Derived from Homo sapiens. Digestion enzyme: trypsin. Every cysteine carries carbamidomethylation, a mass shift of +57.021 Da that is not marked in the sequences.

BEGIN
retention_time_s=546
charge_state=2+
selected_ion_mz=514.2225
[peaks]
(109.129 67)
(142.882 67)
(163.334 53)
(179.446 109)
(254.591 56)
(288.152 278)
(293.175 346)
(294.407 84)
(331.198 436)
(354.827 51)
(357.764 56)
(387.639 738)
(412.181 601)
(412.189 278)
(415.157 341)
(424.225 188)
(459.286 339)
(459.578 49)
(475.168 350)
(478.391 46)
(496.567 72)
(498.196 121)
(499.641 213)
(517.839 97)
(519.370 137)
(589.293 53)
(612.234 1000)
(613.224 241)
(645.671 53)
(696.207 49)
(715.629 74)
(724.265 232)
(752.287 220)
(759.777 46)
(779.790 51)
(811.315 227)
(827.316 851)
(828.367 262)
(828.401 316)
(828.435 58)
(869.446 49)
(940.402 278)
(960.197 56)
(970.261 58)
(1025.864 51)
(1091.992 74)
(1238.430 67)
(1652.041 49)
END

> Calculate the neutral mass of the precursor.
The value is 1026.430 Da, the product of (m/z − 1.00728) and 2.

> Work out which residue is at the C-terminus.
Arginine (R).

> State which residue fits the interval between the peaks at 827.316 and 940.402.
Subtraction gives 113.086, which matches the residue mass of leucine or isoleucine (L/I) (113.084).

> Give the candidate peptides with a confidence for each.
SLSQHY(+79.97)GR (almost certain)

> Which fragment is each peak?
827.316: y_6
475.168: y_3
288.152: b_3
940.402: y_7

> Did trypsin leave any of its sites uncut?
The peptide contains none.

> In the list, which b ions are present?
b3.

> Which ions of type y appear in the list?
y3, y6 and y7.

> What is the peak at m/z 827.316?
Peak m/z 827.316 -> y_6: the last 6 residues (SQHYGR), charge 1+.